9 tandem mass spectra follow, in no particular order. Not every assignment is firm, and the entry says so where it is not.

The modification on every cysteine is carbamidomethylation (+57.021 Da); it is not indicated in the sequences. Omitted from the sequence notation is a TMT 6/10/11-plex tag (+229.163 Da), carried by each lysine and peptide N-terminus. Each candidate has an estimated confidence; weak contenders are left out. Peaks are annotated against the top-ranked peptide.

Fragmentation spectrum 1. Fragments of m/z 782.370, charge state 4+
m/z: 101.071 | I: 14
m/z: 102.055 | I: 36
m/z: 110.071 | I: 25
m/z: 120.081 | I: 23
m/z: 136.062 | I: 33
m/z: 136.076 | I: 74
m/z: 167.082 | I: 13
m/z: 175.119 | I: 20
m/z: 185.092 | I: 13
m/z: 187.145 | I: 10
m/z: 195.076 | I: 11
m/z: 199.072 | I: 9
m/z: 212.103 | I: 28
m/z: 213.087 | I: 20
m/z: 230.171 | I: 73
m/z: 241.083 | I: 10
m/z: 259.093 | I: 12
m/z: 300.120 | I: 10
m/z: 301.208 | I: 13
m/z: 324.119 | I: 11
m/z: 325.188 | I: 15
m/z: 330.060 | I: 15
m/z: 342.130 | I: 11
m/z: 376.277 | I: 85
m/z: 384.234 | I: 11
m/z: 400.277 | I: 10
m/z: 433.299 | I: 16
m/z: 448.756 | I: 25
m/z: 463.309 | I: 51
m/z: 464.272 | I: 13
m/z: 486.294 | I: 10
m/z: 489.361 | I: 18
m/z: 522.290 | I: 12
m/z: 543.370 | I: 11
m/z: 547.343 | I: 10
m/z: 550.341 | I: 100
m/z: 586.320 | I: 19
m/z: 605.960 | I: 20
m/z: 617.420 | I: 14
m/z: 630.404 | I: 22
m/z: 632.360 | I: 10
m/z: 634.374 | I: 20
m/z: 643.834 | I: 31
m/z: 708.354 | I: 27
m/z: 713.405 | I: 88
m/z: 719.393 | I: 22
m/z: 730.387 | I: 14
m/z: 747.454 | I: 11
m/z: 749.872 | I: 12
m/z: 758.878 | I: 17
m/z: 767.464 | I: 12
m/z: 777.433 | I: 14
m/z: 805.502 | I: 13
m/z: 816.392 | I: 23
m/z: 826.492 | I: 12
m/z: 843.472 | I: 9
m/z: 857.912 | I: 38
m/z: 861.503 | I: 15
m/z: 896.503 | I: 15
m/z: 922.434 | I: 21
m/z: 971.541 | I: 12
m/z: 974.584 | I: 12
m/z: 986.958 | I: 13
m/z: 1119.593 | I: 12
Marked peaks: 376.277 -> y1 +K | 463.309 -> y2 +S | 550.341 -> y3 +S | 713.405 -> y4 +Y | 826.492 -> y5 +L | 464.272 -> y6(2+) +T | 543.370 -> b3 +SLL | 630.404 -> b4 +S | 767.464 -> b5 +H | 384.234 -> b5(2+) | 896.503 -> b6 +E | 448.756 -> b6(2+) | 522.290 -> b7(2+) +F | 586.320 -> b8(2+) +Q | 643.834 -> b9(2+) +D | 708.354 -> b10(2+) +E | 758.878 -> b11(2+) +T | 816.392 -> b12(2+) +D | 749.872 -> b11-18(2+) | 857.912 -> b13-98(2+) | 922.434 -> b14-98(2+) | 986.958 -> b15-98(2+) | 241.083 -> internal-EE-18 | 259.093 -> internal-EE | 101.071 -> imm. Q | 102.055 -> imm. E | 110.071 -> imm. H | 120.081 -> imm. F | 136.076 -> imm. Y | 230.171 -> tag ion
Match: SLLSHEFQDETDT[Phospho]EEETLYSSK
Posterior probability: 95%
Elemental formula: C126[13C]8H207N28[15N]2O53P
Calculated mass: 3125.4371 Da
Bonds covered: 16 of 21
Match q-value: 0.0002
Residues whose order the peaks leave open: S1-L3, T13-E16

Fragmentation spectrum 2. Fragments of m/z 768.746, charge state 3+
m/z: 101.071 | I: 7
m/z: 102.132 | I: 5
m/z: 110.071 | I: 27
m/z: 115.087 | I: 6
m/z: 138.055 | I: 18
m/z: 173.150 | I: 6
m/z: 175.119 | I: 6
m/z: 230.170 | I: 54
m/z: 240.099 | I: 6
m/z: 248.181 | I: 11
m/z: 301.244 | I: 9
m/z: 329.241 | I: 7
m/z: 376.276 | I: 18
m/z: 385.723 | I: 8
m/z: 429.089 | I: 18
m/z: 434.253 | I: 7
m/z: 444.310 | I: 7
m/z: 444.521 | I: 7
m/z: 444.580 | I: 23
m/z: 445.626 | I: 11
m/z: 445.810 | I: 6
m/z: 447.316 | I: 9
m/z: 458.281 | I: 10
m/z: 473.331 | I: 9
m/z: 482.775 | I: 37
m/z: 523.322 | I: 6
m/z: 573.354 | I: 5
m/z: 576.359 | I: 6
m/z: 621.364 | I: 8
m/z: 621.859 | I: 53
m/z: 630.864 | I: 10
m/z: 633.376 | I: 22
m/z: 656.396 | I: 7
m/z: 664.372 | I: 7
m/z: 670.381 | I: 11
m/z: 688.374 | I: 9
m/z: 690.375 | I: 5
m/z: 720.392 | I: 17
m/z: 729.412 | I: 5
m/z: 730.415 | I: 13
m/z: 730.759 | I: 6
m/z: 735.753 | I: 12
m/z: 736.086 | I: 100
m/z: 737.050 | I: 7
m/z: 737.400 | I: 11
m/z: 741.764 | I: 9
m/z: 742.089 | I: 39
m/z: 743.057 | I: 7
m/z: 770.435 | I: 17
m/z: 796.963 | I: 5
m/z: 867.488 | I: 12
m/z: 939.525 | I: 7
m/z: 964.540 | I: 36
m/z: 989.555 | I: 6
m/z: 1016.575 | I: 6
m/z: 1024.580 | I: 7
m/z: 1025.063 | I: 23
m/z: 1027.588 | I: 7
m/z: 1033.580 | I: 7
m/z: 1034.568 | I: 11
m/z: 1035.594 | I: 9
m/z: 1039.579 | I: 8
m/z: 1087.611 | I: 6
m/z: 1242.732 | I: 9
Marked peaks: 376.276 -> y1 +K | 447.316 -> y2 +A | 576.359 -> y3 +E | 633.376 -> y4 +G | 770.435 -> y5 +H | 385.723 -> y5(2+) | 867.488 -> y6 +P | 434.253 -> y6(2+) | 964.540 -> y7 +P | 482.775 -> y7(2+) | 329.241 -> b1 +V | 458.281 -> b2 +E | 688.374 -> b4 +TE | 523.322 -> b5(2+) +K | 1033.580 -> y8-98 | 939.525 -> y13-98(2+) | 1242.732 -> b7-98 | 621.859 -> b7-98(2+) | 670.381 -> b8-98(2+) | 301.244 -> a1 | 736.086 -> precursor-98(3+) | 101.071 -> imm. Q | 110.071 -> imm. H | 230.170 -> tag ion
Match: VETEKQS[Phospho]PPHGEAK
Posterior probability: 99%
Elemental formula: C89[13C]12H166N22[15N]3O33P
Calculated mass: 2303.2131 Da
Bonds covered: 11 of 13
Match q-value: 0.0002
Residues whose order the peaks leave open: T3-E4, Q6-S7

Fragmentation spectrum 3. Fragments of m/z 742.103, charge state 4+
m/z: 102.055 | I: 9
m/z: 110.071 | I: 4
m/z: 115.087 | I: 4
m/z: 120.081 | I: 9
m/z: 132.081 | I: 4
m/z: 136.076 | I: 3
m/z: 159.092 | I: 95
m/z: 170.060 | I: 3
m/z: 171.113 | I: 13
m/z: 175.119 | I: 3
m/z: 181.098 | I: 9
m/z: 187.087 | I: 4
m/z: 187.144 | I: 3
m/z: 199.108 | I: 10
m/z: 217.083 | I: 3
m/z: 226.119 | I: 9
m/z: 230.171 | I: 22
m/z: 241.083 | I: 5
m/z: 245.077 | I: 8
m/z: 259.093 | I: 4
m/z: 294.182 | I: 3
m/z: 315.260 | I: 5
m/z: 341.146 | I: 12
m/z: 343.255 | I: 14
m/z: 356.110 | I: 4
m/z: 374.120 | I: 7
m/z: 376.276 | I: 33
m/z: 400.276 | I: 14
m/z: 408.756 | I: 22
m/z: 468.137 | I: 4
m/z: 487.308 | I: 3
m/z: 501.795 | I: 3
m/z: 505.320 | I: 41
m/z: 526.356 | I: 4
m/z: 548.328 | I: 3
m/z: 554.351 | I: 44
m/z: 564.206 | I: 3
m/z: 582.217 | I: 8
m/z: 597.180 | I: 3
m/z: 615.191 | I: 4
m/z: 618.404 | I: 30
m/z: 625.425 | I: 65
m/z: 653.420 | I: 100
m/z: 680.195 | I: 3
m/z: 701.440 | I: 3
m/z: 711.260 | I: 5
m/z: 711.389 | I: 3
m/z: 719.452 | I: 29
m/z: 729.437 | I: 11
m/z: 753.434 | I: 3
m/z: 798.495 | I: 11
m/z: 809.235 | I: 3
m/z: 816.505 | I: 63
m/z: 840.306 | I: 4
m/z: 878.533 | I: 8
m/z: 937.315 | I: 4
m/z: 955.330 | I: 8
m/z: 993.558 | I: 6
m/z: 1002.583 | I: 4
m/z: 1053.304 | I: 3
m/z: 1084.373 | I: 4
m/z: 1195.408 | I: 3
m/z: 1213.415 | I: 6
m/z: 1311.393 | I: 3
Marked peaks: 376.276 -> y1 +K | 505.320 -> y2 +E | 618.404 -> y3 +L | 719.452 -> y4 +T | 816.505 -> y5 +P | 408.756 -> y5(2+) | 1002.583 -> y6 +W | 501.795 -> y6(2+) | 343.255 -> b1 +L | 400.276 -> b2 +G | 554.351 -> b4 +PG | 653.420 -> b5 +V | 878.533 -> b7 +PQ | 993.558 -> b8 +D | 487.308 -> y2-18 | 701.440 -> y4-18 | 798.495 -> y5-18 | 315.260 -> a1 | 526.356 -> a4 | 625.425 -> a5 | 171.113 -> internal-PT-28 | 181.098 -> internal-PT-18 | 199.108 -> internal-PT | 217.083 -> internal-DE-28 | 226.119 -> internal-PQ | 241.083 -> internal-EE-18 | 245.077 -> internal-DE | 259.093 -> internal-EE | 341.146 -> internal-PQD | 356.110 -> internal-DEE-18 | 374.120 -> internal-DEE | 680.195 -> internal-PQDGS[Phospho]D | 102.055 -> imm. E | 159.092 -> imm. W | 230.171 -> tag ion
Match: LGPGVPQDGS[Phospho]DEEDEEWPTLEK
Posterior probability: 99%
Elemental formula: C120[13C]8H196N27[15N]2O49P
Calculated mass: 2964.3683 Da
Bonds covered: 12 of 21
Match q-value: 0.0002
Residues whose order the peaks leave open: P3-G4, P6-Q7, G9-E16

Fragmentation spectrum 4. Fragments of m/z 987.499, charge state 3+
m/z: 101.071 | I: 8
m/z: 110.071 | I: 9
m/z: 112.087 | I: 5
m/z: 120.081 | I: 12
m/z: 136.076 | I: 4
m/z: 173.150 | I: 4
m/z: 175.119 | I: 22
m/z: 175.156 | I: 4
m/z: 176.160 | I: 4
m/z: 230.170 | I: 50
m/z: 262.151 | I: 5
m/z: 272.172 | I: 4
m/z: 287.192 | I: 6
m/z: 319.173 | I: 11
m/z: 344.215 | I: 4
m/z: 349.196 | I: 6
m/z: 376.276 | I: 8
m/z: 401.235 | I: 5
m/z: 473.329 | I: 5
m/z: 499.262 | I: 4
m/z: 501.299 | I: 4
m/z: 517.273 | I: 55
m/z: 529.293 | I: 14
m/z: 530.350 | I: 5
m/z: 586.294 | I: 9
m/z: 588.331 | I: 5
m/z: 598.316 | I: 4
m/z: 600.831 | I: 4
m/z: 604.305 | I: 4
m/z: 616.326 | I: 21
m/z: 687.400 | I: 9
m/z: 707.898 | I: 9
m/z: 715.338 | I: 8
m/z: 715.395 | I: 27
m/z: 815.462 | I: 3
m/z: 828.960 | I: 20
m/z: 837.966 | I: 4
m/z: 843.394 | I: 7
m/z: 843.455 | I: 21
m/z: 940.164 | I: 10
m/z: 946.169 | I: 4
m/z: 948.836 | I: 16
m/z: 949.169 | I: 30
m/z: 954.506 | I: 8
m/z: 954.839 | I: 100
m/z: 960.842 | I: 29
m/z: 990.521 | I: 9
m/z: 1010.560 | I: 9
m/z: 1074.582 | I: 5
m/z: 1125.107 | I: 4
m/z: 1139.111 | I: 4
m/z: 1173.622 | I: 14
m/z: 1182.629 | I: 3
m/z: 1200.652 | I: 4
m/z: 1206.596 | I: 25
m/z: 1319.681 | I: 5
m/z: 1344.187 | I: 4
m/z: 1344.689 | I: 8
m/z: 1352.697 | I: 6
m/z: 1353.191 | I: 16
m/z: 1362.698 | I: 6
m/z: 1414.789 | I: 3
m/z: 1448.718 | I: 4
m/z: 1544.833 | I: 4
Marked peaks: 175.119 -> y1 +R | 262.151 -> y2 +S | 319.173 -> y3 +G | 517.273 -> y5 +PT | 287.192 -> b1 +G | 344.215 -> b2 +G | 401.235 -> b3 +G | 529.293 -> b4 +Q | 616.326 -> b5 +S | 715.395 -> b6 +V | 843.455 -> b7 +Q | 990.521 -> b8 +F | 1206.596 -> b10 +TD | 1319.681 -> b11 +I | 1448.718 -> b12 +E | 1010.560 -> b15(2+) +TLK | 1074.582 -> b16(2+) +Q | 1139.111 -> b17(2+) +E | 499.262 -> y5-18 | 586.294 -> y6-98 | 715.338 -> y7-98 | 843.394 -> y8-98 | 1200.652 -> y9-98 | 600.831 -> y9-98(2+) | 1414.789 -> y11-98 | 707.898 -> y11-98(2+) | 828.960 -> y13-98(2+) | 598.316 -> b5-18 | 1173.622 -> b18-98(2+) | 1344.689 -> b22-98(2+) | 501.299 -> a4 | 588.331 -> a5 | 687.400 -> a6 | 815.462 -> a7 | 954.839 -> precursor-98(3+) | 101.071 -> imm. Q | 112.087 -> imm. R-17 | 120.081 -> imm. F | 230.170 -> tag ion
Match: GGGQSVQFTDIETLKQES[Phospho]PTGSR
Posterior probability: 99%
Elemental formula: C117[13C]8H205N32[15N]2O46P
Calculated mass: 2959.4694 Da
Bonds covered: 18 of 22
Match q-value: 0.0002
Residues whose order the peaks leave open: T9-D10, T13-K15, P19-T20

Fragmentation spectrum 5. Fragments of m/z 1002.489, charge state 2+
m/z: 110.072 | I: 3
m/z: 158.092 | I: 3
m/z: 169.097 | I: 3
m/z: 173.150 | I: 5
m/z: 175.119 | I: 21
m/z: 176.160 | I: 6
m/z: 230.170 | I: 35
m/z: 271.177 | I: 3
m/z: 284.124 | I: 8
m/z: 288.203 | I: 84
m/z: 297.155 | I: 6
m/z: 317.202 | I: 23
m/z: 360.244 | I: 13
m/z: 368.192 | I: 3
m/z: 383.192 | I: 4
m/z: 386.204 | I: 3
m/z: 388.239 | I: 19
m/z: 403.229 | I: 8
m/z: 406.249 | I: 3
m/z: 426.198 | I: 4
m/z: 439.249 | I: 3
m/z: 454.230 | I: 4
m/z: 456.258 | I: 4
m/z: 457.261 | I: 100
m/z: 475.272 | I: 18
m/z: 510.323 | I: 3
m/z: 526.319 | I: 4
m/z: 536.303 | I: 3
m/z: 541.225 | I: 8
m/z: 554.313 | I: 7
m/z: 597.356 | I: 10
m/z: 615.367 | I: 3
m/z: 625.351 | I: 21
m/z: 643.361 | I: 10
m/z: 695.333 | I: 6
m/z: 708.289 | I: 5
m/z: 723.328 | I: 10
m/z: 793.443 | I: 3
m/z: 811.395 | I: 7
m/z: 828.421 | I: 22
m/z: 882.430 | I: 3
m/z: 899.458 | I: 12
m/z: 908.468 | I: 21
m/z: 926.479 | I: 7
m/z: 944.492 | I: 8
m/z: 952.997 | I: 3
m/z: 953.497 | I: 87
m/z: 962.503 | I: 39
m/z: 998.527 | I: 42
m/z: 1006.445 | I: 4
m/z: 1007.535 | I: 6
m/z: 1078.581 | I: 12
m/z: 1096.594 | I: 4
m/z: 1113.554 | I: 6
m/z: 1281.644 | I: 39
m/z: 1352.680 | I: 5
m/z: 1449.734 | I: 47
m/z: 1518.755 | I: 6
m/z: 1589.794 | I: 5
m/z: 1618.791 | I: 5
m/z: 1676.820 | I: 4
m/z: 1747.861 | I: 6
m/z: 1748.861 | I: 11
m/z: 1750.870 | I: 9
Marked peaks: 175.119 -> y1 +R | 288.203 -> y2 +L | 403.229 -> y3 +D | 828.421 -> y7 | 899.458 -> y8 +A | 998.527 -> y9 +V | 1113.554 -> y10 +D | 1281.644 -> y12 +PA | 1352.680 -> y13 +A | 1449.734 -> y14 +P | 317.202 -> b1 +S | 388.239 -> b2 +A | 723.328 -> b5 +S[Phospho]PA | 1006.445 -> b8 +PAD | 158.092 -> y1-17 | 271.177 -> y2-17 | 386.204 -> y3-17 | 811.395 -> y7-17 | 882.430 -> y8-17 | 1518.755 -> y15-98 | 1589.794 -> y16-98 | 457.261 -> b3-98 | 554.313 -> b4-98 | 625.351 -> b5-98 | 793.443 -> b7-98 | 908.468 -> b8-98 | 1007.535 -> b9-98 | 1078.581 -> b10-98 | 1618.791 -> b15-98 | 360.244 -> a2 | 695.333 -> a5 | 953.497 -> precursor-98(2+) | 169.097 -> internal-PA | 284.124 -> internal-PAD | 297.155 -> internal-PAQ | 368.192 -> internal-APAQ | 383.192 -> internal-PADV | 426.198 -> internal-PAQE | 454.230 -> internal-PADVA | 541.225 -> internal-PAQED | 230.170 -> tag ion
Match: SAS[Phospho]PAPADVAPAQEDLR
Posterior probability: 99%
Elemental formula: C79[13C]4H136N22[15N]O32P
Calculated mass: 2002.9564 Da
Bonds covered: 12 of 16
Residues whose order the peaks leave open: P6-A7, P11-E14

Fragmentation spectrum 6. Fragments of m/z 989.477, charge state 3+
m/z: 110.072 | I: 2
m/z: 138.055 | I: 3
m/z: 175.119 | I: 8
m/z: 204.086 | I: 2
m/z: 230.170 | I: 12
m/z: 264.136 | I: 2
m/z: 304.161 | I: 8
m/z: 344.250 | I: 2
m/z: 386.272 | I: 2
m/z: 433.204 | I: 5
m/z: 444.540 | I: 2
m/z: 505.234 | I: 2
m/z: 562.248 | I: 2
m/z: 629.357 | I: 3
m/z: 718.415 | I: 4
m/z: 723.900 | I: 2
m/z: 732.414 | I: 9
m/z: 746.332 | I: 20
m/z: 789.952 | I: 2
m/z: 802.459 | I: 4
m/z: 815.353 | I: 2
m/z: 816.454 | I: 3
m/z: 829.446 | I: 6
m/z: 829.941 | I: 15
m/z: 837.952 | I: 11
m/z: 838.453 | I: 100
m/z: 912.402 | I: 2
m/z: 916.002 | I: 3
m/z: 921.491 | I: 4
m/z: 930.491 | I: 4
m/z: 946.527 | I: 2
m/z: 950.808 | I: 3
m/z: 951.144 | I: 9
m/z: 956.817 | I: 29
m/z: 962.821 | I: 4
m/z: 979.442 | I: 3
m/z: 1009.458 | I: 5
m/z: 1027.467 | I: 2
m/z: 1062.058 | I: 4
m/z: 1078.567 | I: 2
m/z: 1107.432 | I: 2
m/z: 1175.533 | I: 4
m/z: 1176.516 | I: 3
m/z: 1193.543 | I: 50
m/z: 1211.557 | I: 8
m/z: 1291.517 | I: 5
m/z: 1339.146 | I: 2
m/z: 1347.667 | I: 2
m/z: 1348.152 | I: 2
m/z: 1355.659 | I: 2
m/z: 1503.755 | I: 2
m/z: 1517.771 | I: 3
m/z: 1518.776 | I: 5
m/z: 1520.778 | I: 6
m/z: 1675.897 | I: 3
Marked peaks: 175.119 -> y1 +R | 304.161 -> y2 +E | 433.204 -> y3 +E | 562.248 -> y4 +E | 746.332 -> y6 +PS | 1107.432 -> y9 +PPS[Phospho] | 1291.517 -> y11 +PS | 386.272 -> b1 +R | 629.357 -> b3 +NE | 946.527 -> b6 +AFV | 732.414 -> b8(2+) +CK | 1675.897 -> b10 +PD | 838.453 -> b10(2+) | 930.491 -> b12(2+) +PS | 815.353 -> y7-98 | 912.402 -> y8-98 | 1009.458 -> y9-98 | 505.234 -> y9-98(2+) | 1193.543 -> y11-98 | 829.446 -> b5-18 | 723.900 -> b8-17(2+) | 829.941 -> b10-17(2+) | 921.491 -> b12-18(2+) | 1062.058 -> b15-98(2+) | 1347.667 -> b20-98(2+) | 956.817 -> precursor-98(3+) | 230.170 -> tag ion
Match: RNEAFVCKPDPSPPS[Phospho]PSEEER
Posterior probability: 99%
Elemental formula: C118[13C]8H199N32[15N]2O44PS
Calculated mass: 2965.4047 Da
Bonds covered: 11 of 20
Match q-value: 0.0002
Residues whose order the peaks leave open: N2-E3, A4-V6, C7-K8, P9-D10, P11-S12, P13-S15, P16-S17

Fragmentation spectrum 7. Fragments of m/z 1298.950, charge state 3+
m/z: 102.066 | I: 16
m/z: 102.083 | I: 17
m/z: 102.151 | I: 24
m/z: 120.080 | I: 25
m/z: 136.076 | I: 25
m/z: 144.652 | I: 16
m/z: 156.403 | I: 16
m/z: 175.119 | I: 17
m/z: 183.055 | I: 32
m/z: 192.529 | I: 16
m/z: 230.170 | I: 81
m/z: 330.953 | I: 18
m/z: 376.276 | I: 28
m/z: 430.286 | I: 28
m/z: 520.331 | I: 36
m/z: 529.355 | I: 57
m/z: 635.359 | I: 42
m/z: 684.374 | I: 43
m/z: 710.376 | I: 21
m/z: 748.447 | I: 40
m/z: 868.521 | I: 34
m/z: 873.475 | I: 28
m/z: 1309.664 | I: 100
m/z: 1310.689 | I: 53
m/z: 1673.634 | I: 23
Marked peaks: 376.276 -> y1 +K | 520.331 -> y3 +GS | 635.359 -> y4 +D | 748.447 -> y5 +I | 1309.664 -> y9 | 430.286 -> b2 +VT | 529.355 -> b3 +V | 873.475 -> b6 +PSC | 136.076 -> imm. Y | 230.170 -> tag ion
Match: VTVPSCPSS[Phospho]PCSSVTSSTENLVPDYWIDGSK
Posterior probability: 55%
Also possible: VTVPSCPS[Phospho]SPCSSVTSSTENLVPDYWIDGSK, 15%; other, 30%

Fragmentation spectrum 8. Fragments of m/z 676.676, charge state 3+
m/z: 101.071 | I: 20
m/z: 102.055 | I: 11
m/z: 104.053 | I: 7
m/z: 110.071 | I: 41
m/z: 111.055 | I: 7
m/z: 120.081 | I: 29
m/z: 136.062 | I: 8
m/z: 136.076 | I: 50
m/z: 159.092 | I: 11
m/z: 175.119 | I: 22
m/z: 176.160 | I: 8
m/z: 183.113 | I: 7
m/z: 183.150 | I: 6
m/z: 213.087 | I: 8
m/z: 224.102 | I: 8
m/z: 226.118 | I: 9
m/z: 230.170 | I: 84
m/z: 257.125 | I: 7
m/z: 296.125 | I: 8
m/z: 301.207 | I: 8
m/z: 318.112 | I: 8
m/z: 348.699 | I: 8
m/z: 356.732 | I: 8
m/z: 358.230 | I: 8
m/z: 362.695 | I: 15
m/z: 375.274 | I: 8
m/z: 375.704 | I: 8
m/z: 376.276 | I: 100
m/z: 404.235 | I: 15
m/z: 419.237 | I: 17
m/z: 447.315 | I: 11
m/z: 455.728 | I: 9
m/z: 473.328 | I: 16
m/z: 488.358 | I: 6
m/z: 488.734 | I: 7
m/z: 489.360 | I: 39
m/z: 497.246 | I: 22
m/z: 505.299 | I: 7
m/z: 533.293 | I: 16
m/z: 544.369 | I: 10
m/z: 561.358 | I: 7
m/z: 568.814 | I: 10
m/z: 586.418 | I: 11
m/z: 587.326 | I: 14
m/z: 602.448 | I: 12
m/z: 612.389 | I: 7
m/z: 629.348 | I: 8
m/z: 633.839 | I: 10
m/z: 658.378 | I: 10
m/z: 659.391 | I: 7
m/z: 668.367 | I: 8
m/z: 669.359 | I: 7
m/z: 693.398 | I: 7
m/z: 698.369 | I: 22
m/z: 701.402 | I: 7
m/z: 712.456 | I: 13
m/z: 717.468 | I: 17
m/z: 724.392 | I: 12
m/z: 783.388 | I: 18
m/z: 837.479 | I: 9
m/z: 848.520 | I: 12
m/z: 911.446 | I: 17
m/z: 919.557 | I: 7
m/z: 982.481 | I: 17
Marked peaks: 376.276 -> y1 +K | 489.360 -> y2 +L | 602.448 -> y3 +L | 717.468 -> y4 +D | 848.520 -> y5 +M | 919.557 -> y6 +A | 404.235 -> b2 +SS | 629.348 -> b4 +PQ | 698.369 -> b5-98 | 318.112 -> internal-AMD | 101.071 -> imm. Q | 104.053 -> imm. M | 230.170 -> tag ion
Match: SSPQS[Phospho]PDTAMDLLK
Posterior probability: 99%
Elemental formula: C78[13C]8H145N18[15N]2O31PS
Calculated mass: 2027.0052 Da
Bonds covered: 8 of 13
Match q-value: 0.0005
Residues whose order the peaks leave open: S1-S2, P3-Q4, S5-T8

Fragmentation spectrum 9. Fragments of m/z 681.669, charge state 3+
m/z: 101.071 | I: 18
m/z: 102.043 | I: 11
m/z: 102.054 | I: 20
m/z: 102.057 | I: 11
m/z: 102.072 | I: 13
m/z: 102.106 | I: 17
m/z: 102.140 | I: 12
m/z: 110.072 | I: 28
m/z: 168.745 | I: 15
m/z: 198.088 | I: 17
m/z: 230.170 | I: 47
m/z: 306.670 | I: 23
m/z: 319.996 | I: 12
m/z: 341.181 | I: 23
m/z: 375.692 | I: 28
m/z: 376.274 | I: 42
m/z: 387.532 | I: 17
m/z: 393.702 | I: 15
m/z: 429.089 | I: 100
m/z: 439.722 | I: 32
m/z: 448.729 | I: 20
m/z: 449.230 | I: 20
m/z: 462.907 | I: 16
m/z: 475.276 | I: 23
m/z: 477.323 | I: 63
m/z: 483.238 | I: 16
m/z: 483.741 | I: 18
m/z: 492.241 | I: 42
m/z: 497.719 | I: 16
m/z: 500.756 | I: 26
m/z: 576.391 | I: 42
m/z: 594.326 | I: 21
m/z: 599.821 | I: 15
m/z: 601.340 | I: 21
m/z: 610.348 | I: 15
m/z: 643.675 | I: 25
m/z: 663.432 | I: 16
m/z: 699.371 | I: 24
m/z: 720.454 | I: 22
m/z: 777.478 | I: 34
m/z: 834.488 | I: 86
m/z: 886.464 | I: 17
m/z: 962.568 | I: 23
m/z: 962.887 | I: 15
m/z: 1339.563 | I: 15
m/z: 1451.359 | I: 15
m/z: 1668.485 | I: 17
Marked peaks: 376.274 -> y1 +K | 477.323 -> y2 +T | 576.391 -> y3 +V | 663.432 -> y4 +S | 720.454 -> y5 +G | 777.478 -> y6 +G | 834.488 -> y7 +G | 962.568 -> y8 +Q | 475.276 -> b3 +ASS | 306.670 -> b4(2+) +H | 699.371 -> b5 +S | 497.719 -> b7(2+) +S[Phospho]Q | 594.326 -> b4-18 | 341.181 -> b5-18(2+) | 448.729 -> b7-98(2+) | 492.241 -> b8-98(2+) | 101.071 -> imm. Q | 110.072 -> imm. H | 449.230 -> b7-98(2+)+i
Match: ASSHSS[Phospho]QSQGGGSVTK
Posterior probability: 50%
Also possible: ASSHS[Phospho]SQSQGGGSVTK, 35%; ASSHSSQS[Phospho]QGGGSVTK, 10%

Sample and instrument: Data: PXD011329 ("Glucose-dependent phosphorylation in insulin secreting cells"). The sample is from Rattus norvegicus. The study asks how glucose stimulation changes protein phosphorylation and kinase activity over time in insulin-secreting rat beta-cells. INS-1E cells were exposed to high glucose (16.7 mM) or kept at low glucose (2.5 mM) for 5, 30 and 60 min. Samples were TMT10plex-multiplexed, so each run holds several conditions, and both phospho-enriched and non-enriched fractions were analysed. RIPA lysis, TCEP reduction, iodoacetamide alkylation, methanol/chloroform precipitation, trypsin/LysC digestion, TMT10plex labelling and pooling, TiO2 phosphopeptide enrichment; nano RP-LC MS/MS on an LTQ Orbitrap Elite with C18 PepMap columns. Proteolytic enzyme: trypsin. The measurements were made on LTQ Orbitrap Elite.